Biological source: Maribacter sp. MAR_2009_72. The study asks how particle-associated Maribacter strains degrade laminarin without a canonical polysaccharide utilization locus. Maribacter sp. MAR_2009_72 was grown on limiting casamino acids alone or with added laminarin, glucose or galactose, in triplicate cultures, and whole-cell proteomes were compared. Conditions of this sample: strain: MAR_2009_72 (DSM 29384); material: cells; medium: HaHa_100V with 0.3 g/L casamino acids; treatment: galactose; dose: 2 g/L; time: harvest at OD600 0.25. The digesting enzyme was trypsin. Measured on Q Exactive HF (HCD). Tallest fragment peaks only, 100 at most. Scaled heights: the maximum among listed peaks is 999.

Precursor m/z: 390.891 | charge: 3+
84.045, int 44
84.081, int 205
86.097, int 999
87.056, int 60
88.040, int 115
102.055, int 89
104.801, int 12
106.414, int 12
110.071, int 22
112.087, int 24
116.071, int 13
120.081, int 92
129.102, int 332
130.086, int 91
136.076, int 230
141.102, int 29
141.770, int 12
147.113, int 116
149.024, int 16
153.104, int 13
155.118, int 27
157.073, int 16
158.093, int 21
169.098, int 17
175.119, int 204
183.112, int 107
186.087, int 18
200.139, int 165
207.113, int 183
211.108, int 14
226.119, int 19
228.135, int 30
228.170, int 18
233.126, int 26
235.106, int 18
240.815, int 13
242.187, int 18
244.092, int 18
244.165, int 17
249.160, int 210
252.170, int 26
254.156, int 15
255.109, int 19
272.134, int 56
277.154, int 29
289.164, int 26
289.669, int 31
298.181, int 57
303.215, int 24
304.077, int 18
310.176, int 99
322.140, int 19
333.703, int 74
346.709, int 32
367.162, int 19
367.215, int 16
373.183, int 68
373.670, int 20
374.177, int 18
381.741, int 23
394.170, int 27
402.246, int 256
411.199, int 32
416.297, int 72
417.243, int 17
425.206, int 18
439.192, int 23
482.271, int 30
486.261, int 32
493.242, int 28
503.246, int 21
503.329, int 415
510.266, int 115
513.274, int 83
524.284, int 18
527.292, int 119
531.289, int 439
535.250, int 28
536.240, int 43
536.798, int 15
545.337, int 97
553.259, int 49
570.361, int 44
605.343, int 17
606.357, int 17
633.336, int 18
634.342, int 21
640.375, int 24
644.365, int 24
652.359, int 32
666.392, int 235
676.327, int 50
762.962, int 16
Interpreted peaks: 84.045 -> E-H2O immonium | 84.081 -> K-NH3 immonium | 86.097 -> L/I immonium | 87.056 -> N immonium | 102.055 -> E immonium | 112.087 -> R-NH3 immonium | 141.102 -> b3-H2O 2+ | 158.093 -> y1-NH3 | 175.119 -> y1 | 228.170 -> b2 | 272.134 -> y2-NH3 | 289.164 -> y2 | 402.246 -> y3 | 510.266 -> b5-NH3 | 513.274 -> y4-H2O | 527.292 -> b5 | 531.289 -> y4 | 640.375 -> b6 | 644.365 -> y5
Rank 1: VKANNIELNR
How sure: almost certain, 99%
Modified residues: none; Chemical formula: C49H87N17O16; Monoisotopic mass: 1169.6517 Da; Matched intensity: 41%; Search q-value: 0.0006; Protein match: Large ribosomal subunit protein bL20 (rplT, A0A1H4PXF9); Measured neutral mass: 1169.651 Da; Order taken from the database: V1-K2, A3-N5